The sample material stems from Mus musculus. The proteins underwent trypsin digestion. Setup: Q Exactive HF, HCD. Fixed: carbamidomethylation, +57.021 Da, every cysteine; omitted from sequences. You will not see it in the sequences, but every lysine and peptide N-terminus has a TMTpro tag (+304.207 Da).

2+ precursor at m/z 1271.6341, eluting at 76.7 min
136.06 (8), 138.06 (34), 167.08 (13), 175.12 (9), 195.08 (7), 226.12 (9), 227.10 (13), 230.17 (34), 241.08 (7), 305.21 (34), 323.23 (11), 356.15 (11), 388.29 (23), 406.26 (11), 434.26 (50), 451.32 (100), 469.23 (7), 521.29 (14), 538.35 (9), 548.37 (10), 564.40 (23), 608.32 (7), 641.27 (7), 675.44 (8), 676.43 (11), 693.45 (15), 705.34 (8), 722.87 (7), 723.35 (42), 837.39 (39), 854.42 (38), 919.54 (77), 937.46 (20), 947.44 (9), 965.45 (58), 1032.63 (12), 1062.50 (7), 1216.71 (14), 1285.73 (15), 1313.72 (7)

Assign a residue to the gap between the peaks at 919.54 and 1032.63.
The residue mass of leucine or isoleucine (L/I) is 113.08, which matches the gap of 113.09.

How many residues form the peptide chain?
Its length is 17 residues.

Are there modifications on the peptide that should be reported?
Yes, namely phosphorylation on S9.

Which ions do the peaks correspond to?
451.32 [y1], 564.40 [y2], 693.45 [y3], 919.54 [y5], 1032.63 [y6], 1216.71 [y8], 434.26 [b1], 521.29 [b2], 608.32 [b3], 723.35 [b4], 837.39 [b5], 965.45 [b6], 1062.50 [b7], 675.44 [y3-H2O], 1285.73 [y9-H3PO4], 705.34 [b4-H2O], 947.44 [b6-H2O], 406.26 [a1], 937.46 [a6], 226.12 [internal QP], 227.10 [internal PE], 356.15 [internal PEE], 469.23 [internal LPEE], 305.21 [cleaved tag]

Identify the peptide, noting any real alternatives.
ESSDNQPPS(ph)PSLPEELK
Reliability: almost certain

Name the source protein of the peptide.
Capping protein-inhibiting regulator of actin dynamics (Cracd, Q5PR69), residues 1068 to 1084.